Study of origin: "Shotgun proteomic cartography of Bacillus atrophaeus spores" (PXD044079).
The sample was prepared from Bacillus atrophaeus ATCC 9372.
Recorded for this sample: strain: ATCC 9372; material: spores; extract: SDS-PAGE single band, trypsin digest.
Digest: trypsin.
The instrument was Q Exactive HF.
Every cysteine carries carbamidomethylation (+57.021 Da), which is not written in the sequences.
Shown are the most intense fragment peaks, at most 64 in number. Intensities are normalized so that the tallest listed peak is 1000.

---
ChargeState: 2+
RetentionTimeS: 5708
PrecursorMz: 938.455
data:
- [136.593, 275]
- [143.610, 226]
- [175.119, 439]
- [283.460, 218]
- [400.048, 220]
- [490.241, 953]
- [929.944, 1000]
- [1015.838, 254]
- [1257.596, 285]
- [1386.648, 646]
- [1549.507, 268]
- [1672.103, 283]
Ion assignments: 175.119 is y1, 1386.648 is y12, 490.241 is b4, 929.944 is prec-NH3++
Best hit: RAFDEGEWSNLPGLER
Match confidence: low, 60%
Runners-up: none close